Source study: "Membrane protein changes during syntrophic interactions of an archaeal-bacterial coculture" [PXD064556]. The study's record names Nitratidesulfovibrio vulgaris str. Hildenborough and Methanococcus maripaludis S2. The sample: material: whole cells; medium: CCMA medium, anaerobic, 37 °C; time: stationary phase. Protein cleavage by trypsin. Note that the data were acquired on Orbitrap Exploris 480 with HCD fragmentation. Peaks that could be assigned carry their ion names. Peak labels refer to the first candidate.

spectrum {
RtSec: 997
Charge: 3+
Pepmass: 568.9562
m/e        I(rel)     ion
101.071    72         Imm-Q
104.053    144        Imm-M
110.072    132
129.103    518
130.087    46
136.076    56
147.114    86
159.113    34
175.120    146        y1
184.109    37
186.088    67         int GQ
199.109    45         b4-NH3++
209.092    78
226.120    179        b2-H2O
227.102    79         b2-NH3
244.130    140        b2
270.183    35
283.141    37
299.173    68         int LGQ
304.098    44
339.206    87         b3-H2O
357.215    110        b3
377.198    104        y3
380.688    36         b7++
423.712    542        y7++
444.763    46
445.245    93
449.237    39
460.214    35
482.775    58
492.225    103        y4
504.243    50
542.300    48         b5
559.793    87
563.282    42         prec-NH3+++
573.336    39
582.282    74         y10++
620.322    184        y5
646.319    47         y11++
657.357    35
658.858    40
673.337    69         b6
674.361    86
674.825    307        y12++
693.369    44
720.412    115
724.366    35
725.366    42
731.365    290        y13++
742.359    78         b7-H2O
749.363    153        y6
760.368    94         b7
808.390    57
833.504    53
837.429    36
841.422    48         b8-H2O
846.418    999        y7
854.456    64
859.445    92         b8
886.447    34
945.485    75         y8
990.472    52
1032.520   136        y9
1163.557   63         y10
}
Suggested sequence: DKLGQMSVPEKDMAR (confidence 99%)
PTMs: none
Elemental formula: C70H121N21O24S2
Precursor mass error: +7.8 ppm
Cleavages seen: 12 of 14
From protein: Signal recognition particle protein (ffh, Q72DT9)
Neutral mass: 1703.847 Da
Residues whose order the peaks leave open: D1-K2, M13-A14